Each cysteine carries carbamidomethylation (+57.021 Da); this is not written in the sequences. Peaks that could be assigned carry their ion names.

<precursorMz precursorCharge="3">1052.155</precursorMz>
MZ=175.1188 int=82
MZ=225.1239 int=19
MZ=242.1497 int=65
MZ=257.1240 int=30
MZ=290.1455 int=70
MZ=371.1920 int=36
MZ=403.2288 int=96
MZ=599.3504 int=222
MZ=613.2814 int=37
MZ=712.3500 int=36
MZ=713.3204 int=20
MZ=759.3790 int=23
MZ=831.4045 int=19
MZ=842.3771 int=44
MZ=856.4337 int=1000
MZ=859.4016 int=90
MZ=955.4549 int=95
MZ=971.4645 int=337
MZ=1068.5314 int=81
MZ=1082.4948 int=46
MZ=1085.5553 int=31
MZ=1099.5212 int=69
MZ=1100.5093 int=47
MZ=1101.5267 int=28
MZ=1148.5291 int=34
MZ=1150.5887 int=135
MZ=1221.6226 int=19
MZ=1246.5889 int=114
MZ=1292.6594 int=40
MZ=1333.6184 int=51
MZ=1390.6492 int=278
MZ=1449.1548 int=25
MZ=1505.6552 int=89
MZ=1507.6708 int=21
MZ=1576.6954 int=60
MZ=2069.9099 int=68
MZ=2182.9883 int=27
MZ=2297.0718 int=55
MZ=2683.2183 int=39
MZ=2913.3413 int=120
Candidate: unidentified

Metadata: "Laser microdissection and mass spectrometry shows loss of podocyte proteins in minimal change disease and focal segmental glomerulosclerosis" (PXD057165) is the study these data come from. The sample material stems from Homo sapiens. The sample: material: kidney glomeruli (laser-microdissected, FFPE biopsy); clinical group: membranous nephropathy. Digestion of the proteins employed trypsin. Instrument of acquisition: Q Exactive.